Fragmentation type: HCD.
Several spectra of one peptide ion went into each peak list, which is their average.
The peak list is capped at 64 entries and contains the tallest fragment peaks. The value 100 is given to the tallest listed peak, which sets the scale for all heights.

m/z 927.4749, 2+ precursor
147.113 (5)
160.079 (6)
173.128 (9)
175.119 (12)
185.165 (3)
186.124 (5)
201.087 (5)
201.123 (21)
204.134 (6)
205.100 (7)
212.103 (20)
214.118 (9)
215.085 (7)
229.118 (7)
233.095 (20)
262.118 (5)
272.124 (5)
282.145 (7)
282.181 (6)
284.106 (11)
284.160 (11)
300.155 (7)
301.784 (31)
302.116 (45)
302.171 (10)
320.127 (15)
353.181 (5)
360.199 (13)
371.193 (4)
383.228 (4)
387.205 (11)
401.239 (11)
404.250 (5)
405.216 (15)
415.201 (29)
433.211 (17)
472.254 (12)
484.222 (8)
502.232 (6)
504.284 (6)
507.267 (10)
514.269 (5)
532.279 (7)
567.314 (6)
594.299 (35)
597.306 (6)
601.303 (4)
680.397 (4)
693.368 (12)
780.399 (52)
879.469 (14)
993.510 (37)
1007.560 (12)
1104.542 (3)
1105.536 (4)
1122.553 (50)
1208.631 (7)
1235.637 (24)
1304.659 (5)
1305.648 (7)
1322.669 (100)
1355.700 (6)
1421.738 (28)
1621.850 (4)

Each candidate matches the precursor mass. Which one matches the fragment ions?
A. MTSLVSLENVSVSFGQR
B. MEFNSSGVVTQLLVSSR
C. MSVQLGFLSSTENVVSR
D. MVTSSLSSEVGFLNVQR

Candidate A: MTSLVSLENVSVSFGQR. Ion matches (b and y): 17 for A, 1 for B, 1 for C and 2 for D.

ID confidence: 99%
Matched peaks: 175.119 [y1], 360.199 [y3], 507.267 [y4], 594.299 [y5], 693.368 [y6], 780.399 [y7], 879.469 [y8], 993.510 [y9], 1122.553 [y10], 1235.637 [y11], 1322.669 [y12], 1421.738 [y13], 1621.850 [y15], 233.095 [b2], 320.127 [b3], 433.211 [b4], 532.279 [b5], 1104.542 [y10-H2O], 1105.536 [y10-NH3], 1304.659 [y12-H2O], 1305.648 [y12-NH3], 215.085 [b2-H2O], 302.116 [b3-H2O], 415.201 [b4-H2O], 514.269 [b5-H2O], 601.303 [b6-H2O], 205.100 [a2], 405.216 [a4], 504.284 [a5], 173.128 [int. SL-CO], 186.124 [int. NV-CO], 201.123 [int. SL], 214.118 [int. NV], 284.160 [int. TSL-H2O], 302.171 [int. TSL], 401.239 [int. TSLV]